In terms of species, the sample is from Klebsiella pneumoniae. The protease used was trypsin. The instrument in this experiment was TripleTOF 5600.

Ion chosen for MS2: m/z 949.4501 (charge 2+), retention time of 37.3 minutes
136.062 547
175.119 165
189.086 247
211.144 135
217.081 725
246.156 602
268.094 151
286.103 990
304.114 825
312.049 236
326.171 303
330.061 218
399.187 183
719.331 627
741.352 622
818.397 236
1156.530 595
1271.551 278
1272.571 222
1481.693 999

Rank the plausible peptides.
SESLPLDSNHVNTEEAR
Assignment confidence: firm

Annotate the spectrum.
175.119 (y1) | 189.086 (a2) | 211.144 (int LP) | 217.081 (b2) | 246.156 (y2) | 286.103 (b3-H2O) | 304.114 (b3) | 326.171 (int PLD) | 399.187 (b4-H2O) | 719.331 (y6) | 741.352 (y13^2+) | 818.397 (y7) | 1156.530 (y10) | 1271.551 (y11) | 1481.693 (y13)